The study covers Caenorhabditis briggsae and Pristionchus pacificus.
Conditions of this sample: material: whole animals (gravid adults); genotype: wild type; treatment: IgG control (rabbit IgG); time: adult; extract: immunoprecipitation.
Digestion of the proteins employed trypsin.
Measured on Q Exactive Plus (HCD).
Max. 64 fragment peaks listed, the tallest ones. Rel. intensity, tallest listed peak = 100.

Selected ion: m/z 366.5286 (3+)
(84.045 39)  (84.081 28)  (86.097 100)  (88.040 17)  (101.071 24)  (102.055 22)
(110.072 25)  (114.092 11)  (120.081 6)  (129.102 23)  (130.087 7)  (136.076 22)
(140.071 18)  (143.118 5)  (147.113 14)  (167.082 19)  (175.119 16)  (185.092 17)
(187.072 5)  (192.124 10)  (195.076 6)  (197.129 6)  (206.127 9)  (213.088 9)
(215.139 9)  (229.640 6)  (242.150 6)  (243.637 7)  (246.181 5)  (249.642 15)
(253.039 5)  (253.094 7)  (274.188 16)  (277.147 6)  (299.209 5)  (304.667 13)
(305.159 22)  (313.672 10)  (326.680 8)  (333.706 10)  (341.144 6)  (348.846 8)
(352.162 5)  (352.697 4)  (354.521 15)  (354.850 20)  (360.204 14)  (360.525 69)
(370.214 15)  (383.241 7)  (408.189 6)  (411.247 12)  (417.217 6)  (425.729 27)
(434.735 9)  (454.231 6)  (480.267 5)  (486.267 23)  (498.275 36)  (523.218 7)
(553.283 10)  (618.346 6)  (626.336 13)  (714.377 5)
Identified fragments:
m/z 84.045: imm E-18
m/z 86.097: imm L/I
m/z 101.071: a_1
m/z 102.055: imm E
m/z 110.072: imm H
m/z 175.119: y_1
m/z 206.127: y_3^2
m/z 213.088: b_2-17
m/z 242.150: int LQ
m/z 249.642: y_4^2
m/z 274.188: y_2
m/z 304.667: y_5-18^2
m/z 305.159: y_5-17^2
m/z 313.672: y_5^2
m/z 341.144: b_3-18
m/z 360.525: precursor-18^3
m/z 370.214: y_6^2
m/z 411.247: y_3
m/z 425.729: y_7-18^2
m/z 434.735: y_7^2
m/z 454.231: b_4-18
m/z 480.267: y_4-18
m/z 498.275: y_4
m/z 626.336: y_5
Peptide: QTELQSHVR
Probability correct: 0.99
Close rivals: -
Molecular formula: C45H76N16O16 | Calculated monoisotopic mass: 1096.5625 Da | Share of listed intensity explained: 56% | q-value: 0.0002 | Organism: Pristionchus pacificus | Measured neutral mass: 1096.564 Da